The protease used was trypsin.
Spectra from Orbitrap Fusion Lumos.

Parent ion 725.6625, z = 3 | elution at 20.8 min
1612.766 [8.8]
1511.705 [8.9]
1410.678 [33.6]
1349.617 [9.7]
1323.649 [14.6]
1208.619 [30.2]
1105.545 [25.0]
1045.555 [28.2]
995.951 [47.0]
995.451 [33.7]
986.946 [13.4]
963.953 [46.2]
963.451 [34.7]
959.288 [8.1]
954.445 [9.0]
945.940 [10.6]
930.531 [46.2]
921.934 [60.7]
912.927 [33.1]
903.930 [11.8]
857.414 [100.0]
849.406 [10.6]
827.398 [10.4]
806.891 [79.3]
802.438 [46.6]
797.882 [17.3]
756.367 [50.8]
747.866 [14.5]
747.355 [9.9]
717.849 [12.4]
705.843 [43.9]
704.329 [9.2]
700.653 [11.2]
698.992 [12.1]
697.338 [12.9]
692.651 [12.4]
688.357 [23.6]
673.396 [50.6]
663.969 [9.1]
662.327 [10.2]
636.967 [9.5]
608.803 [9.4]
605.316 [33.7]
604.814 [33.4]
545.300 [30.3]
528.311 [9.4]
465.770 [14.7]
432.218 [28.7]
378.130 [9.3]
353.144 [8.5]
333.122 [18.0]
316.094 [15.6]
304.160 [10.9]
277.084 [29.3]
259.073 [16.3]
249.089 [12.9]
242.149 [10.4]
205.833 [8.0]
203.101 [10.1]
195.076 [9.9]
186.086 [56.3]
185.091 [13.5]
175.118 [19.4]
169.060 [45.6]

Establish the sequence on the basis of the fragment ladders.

The precursor at m/z 725.6625 with charge 3+ has a neutral mass of 2173.966 Da.

The y series goes from the C-terminus, and its starting value is water plus a proton (19.018):
y1 175.118: +156.100 = R
y2 304.160: +129.042 = E
y3 432.218: +128.058 = Q
y4 545.300: +113.082 = L/I
y5 673.396: +128.096 = K
y6 802.438: +129.042 = E
y7 930.531: +128.093 = K
y8 1045.555: +115.024 = D
y9 1208.619: +163.064 = Y
y10 1323.649: +115.030 = D
y11 1410.678: +87.029 = S
y13 1612.766: +202.088 = a gap that fits A + M, or T + T (order open)
Delta mass, final y ion to intact peptide (MH+): 562.21 = residues not identified by this step

For the b series, read from the N-terminus and start from a proton (1.007):
b2 186.086: +185.079 = a gap that fits A + N, or G + Q (order open)
b3 333.122: +147.036 = M(+15.99)

Joining the ladders at b 333.122 and y 1612.766: 230.09 = a gap that fits E + T, or M + V (order open)

Combined: [185.079 Da]M[+15.9949][230.09 Da][202.088 Da]SDYDKEKLQER. These steps give only the mass of each gap. I and L are not distinguished.

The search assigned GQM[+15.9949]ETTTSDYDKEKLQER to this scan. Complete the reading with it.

Gap 185.079 -> GQ (185.080)
Gap 230.09 -> ET (230.090)
Gap 202.088 -> TT (202.095)
The peptide's calculated mass is 2173.980 Da.

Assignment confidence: 99%
Marked peaks:
- y1, 175.118
- y2, 304.160
- y3, 432.218
- y4, 545.300
- y5, 673.396
- y6, 802.438
- y7, 930.531
- y7++, 465.770
- y8, 1045.555
- y9, 1208.619
- y9++, 604.814
- y10, 1323.649
- y10++, 662.327
- y11, 1410.678
- y11++, 705.843
- y12++, 756.367
- y13, 1612.766
- y13++, 806.891
- y14++, 857.414
- y15++, 921.934
- y16++, 995.451
- y16+++, 663.969
- b2, 186.086
- b3, 333.122
- y12-H2O++, 747.355
- y13-H2O++, 797.882
- y15-H2O++, 912.927
- y16-CH4SO++, 963.451
- y16-NH3++, 986.946
- b2-NH3, 169.060
- b3-NH3, 316.094
- precursor-CH4SO+++, 704.329
- internal TT-H2O, 185.091
- internal TT, 203.101
- internal LQ, 242.149
- internal M[+15.9949]E-CO, 249.089
- internal M[+15.9949]E-H2O, 259.073
- internal M[+15.9949]E, 277.084
- internal M[+15.9949]ET, 378.130
- y9++ 13C, 605.316
- y16-CH4SO++ 13C, 963.953
- y16++ 13C, 995.951